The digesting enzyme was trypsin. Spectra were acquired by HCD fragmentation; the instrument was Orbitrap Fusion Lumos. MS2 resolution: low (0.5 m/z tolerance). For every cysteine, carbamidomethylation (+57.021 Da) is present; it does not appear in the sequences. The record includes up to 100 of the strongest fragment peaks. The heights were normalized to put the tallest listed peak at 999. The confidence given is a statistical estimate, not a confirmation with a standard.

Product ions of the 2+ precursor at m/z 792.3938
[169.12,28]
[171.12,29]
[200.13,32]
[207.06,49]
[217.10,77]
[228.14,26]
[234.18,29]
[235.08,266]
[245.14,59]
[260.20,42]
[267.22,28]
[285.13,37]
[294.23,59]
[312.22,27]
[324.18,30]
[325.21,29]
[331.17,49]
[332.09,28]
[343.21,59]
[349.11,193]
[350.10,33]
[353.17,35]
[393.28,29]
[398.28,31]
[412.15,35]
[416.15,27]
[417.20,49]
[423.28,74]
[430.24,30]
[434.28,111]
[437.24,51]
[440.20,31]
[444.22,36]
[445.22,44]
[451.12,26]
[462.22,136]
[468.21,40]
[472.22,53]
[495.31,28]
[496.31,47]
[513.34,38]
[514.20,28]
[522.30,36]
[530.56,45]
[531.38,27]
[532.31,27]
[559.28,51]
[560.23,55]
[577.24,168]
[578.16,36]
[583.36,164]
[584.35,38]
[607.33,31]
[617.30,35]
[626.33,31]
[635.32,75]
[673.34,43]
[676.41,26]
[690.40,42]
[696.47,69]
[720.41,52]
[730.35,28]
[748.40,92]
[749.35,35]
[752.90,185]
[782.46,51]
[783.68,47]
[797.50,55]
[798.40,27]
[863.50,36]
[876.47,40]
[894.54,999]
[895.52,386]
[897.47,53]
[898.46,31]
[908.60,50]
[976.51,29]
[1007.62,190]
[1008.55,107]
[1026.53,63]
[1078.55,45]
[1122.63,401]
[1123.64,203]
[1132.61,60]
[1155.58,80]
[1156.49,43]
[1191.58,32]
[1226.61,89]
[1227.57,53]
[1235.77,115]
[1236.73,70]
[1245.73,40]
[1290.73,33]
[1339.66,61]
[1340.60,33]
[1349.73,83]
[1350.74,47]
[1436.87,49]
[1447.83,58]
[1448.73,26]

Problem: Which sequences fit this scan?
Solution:
  M(ox)SNIDIPTLCYLK (99%)

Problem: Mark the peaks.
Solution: 894.54 y7, 1122.63 y9, 895.52 y7 M+1, 235.08 b2, 1123.64 y9 M+1, 349.11 b3, 1007.62 y8, 577.24 b5, 583.36 y4, 462.22 b4, 1235.77 y10, 434.28 a4, 1008.55 y8 M+1, 1349.73 y11, 217.10 b2-H2O, 423.28 y3, 1236.73 y10 M+1, 696.47 y5, 560.23 b5-NH3, 797.50 y6, 559.28 b5-H2O, 331.17 b3-H2O, 1436.87 y12, 207.06 a2, 1350.74 y11 M+1, 445.22 b4-NH3, 673.34 b6-NH3, 260.20 y2, 690.40 b6, 876.47 y7-H2O, 584.35 y4 M+1, 578.16 b5 M+1, 444.22 b4-H2O, 350.10 b3 M+1, 798.40 y6 M+1

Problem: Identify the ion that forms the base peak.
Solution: The signal at m/z 894.54 is annotated y7: the last 7 residues (PTLCYLK), charge 1+.

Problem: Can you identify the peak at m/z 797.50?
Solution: The peak at m/z 797.50 is assigned to y6, which represents the last 6 residues (TLCYLK), charge 1+.